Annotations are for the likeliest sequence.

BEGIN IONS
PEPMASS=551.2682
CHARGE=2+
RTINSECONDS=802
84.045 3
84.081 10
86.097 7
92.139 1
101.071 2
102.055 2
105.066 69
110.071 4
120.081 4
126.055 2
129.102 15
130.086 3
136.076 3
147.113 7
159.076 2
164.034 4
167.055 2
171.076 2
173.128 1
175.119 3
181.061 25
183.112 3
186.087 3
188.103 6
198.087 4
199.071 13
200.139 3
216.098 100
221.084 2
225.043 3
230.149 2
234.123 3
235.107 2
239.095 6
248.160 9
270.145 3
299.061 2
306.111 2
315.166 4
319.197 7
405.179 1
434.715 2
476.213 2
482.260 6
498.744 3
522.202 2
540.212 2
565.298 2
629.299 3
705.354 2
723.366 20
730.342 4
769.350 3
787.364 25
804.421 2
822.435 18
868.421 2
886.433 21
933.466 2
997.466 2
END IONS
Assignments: y1+ +K (147.113), y2+ +T (248.160), y3+ +A (319.197), y4+ +Y (482.260), y5+ +M[Oxidation] (629.299), y6+ +T (730.342), y7+ +G (787.364), y8+ +V (886.433), b2+ +SQ (216.098), b3+ +V (315.166), y1-H2O+ (129.102), y1-NH3+ (130.086), y2-H2O+ (230.149), y5-CH4SO+ (565.298), y7-CH4SO+ (723.366), y7-H2O+ (769.350), y8-CH4SO+ (822.435), y8-H2O+ (868.421), y8-H2O++ (434.715), y9-NH3+ (997.466), y9-H2O++ (498.744), b2-H2O+ (198.087), b2-NH3+ (199.071), a2+ (188.103), internal GT (159.076), internal YA (235.107), internal GTM[Oxidation] (306.111), internal VGTM[Oxidation] (405.179), immonium Q-NH3 (84.045), immonium K-NH3 (84.081), immonium Q (101.071), immonium Y (136.076)
Peptide call: SQVGTM[Oxidation]YATK
Confidence: 0.99
Calculated mass: 1100.5172 Da
Error: +4.2 ppm
Backbone bonds with an ion: 8 of 9
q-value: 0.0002
Source protein: NIF system FeS cluster assembly NifU N-terminal domain-containing protein (RIL182_01791, C7GFG2)
Position in protein: 149-158
Species: Roseburia intestinalis
Precursor neutral mass: 1100.522 Da

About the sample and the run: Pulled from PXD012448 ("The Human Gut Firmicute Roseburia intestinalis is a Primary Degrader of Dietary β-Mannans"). The analysed material came from Roseburia intestinalis L1-82. Sample details: strain: L1-82; genome: PRJNA30005; medium: YCFA with 0.5% acetylated galactoglucomannan; time: mid-exponential phase. Protease: trypsin. Tandem mass spectra were obtained on Q Exactive by means of HCD fragmentation.